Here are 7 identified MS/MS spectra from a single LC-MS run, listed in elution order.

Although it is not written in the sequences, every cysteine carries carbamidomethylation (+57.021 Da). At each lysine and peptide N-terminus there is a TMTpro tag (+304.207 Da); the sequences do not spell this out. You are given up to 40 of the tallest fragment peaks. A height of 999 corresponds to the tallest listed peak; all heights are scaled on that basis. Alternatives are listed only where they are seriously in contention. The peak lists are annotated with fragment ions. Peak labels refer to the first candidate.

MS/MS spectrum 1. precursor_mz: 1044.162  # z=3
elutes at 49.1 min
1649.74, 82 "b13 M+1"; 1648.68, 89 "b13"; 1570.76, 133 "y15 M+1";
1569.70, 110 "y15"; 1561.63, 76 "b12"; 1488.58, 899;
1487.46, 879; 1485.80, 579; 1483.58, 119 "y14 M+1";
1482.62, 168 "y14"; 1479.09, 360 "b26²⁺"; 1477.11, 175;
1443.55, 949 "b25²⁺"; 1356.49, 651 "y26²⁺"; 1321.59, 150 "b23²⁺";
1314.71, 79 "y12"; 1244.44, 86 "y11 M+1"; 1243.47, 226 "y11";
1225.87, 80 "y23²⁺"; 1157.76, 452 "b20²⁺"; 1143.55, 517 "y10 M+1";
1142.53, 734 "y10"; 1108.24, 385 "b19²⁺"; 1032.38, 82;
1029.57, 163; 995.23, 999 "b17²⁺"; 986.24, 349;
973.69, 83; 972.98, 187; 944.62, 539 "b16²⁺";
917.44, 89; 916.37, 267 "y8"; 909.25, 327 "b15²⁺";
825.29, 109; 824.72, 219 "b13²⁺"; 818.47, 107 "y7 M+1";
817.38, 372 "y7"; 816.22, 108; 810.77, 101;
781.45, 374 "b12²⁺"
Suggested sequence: DSSSRPETGPNESPAATPEVPTEEDAR (0.90)
Formula: C122[13C]7H205N35[15N]2O53; Theoretical neutral mass: 3129.4659 Da; Explained intensity: 69%; Residues the ladder does not order: R5-E12, P14-A15, P18-E19, P21-E23, E24-D25

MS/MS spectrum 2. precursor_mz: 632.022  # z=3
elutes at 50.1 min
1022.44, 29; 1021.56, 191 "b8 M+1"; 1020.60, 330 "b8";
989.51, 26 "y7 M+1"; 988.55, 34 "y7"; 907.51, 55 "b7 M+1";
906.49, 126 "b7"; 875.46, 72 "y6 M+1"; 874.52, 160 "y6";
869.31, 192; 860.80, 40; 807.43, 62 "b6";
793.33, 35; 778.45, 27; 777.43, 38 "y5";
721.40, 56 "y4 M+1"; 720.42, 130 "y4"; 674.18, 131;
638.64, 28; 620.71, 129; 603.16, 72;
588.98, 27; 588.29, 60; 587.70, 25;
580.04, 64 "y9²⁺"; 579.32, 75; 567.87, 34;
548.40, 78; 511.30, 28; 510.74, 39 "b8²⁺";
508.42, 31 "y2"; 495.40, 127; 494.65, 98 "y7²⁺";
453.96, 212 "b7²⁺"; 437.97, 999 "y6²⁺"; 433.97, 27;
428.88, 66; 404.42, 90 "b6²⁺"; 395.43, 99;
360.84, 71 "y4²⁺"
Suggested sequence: ASATTAVNPGPDGK (0.99)
Formula: C69[13C]14H138N18[15N]4O27; Theoretical neutral mass: 1893.0453 Da; Explained intensity: 68%; Residues the ladder does not order: A1-T5, P11-D12, G13-K14

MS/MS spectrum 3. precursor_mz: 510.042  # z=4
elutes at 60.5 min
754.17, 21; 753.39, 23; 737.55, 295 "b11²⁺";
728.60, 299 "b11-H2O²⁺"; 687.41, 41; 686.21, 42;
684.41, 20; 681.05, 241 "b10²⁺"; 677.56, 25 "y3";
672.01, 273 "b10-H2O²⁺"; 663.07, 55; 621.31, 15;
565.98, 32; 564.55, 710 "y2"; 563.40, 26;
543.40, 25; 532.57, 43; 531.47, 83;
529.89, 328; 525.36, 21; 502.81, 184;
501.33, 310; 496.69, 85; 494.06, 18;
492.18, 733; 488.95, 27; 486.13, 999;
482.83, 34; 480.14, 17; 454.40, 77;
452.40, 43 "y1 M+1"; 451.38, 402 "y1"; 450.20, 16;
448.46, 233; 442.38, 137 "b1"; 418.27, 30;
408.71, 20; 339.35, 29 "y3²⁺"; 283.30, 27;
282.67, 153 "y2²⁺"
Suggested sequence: HEDTNLASSTIIK (0.98)
Formula: C76[13C]14H151N19[15N]4O29; Theoretical neutral mass: 2036.1399 Da; Explained intensity: 42%; Residues the ladder does not order: E2-T10

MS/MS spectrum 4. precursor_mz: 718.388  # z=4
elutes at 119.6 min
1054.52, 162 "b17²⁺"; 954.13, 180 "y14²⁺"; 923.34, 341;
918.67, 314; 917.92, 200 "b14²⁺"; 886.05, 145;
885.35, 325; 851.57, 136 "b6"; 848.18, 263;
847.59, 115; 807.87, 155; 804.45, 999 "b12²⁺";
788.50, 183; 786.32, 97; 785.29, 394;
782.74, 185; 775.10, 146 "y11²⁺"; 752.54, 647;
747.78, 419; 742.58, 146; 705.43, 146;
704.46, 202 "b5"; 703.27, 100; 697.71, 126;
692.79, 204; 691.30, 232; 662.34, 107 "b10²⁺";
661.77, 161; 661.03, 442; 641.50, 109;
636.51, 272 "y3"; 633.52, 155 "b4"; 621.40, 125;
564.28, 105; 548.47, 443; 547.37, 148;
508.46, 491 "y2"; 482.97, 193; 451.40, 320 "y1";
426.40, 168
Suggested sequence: GATVAFLNDEVWNLSNAQQGK (0.90)
Formula: C115[13C]14H202N30[15N]4O39; Theoretical neutral mass: 2869.5220 Da; Explained intensity: 34%; Residues the ladder does not order: G1-V4, N8-E10, V11-W12, N13-L14, S15-A17

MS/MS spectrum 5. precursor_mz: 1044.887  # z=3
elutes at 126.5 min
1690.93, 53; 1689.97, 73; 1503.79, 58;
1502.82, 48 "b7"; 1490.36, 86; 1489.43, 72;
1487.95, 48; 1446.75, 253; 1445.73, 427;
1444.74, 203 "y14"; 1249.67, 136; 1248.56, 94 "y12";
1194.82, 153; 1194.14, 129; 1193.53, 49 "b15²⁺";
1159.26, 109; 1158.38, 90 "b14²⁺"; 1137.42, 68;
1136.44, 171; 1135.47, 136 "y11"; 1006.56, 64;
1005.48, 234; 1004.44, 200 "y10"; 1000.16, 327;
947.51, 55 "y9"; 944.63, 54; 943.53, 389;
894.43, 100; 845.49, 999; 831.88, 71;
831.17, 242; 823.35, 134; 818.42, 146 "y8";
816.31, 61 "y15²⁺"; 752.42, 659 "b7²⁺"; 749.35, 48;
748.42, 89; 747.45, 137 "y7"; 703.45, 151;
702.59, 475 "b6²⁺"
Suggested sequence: QKEFFDVWPVLMGEAPAYSGPR (0.90)
Formula: C134[13C]14H220N30[15N]4O38S; Theoretical neutral mass: 3131.6400 Da; Explained intensity: 33%; Residues the ladder does not order: Q1-D6, P9-V10, P16-R22

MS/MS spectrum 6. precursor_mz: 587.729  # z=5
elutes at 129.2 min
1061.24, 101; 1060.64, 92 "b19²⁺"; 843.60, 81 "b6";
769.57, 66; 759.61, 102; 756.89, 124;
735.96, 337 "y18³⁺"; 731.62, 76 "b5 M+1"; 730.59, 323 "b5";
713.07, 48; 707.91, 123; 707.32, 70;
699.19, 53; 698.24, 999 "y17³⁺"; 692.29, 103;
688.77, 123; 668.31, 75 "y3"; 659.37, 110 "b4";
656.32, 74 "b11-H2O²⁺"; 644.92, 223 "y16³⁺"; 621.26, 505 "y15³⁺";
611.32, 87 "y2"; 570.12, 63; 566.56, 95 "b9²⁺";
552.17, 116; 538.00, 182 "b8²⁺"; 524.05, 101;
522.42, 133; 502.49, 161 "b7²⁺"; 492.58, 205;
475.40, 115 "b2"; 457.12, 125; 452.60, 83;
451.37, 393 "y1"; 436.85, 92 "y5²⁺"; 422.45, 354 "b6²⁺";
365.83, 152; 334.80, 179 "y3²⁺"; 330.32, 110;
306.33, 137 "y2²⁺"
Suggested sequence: GLIAAICAGPTALLAHEVGFGCK (0.99)
Formula: C119[13C]14H218N30[15N]4O35S2; Theoretical neutral mass: 2933.6116 Da; Explained intensity: 70%; Residues the ladder does not order: G1-L2, I3-A4, P10-V18

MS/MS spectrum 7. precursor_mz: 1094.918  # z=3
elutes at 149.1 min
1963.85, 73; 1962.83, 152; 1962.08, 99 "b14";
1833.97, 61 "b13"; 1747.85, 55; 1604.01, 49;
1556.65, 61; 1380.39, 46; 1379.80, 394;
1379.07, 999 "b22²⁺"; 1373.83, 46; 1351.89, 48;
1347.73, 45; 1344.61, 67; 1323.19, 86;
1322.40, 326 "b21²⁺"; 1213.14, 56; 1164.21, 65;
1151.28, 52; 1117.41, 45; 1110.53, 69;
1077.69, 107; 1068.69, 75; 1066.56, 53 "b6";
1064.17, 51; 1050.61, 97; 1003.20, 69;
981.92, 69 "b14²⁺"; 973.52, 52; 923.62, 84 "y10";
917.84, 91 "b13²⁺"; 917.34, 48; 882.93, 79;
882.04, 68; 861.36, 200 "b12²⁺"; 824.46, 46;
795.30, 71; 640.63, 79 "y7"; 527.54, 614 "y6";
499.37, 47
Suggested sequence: QEYVELGDQQLLLQPGDEVAIIPPISGG (0.90)
Formula: C141[13C]7H237N33[15N]2O48; Theoretical neutral mass: 3281.7356 Da; Explained intensity: 55%; Residues the ladder does not order: Q1-L6, G7-L12, P15-E18, V19-I21, P23-G28

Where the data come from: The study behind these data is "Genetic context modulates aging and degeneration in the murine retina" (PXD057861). The origin of the sample is Mus musculus. The digestion used trypsin. Spectra were recorded on Orbitrap Eclipse using CID fragmentation. Fragments were measured at unit resolution, so match them within 0.5 m/z.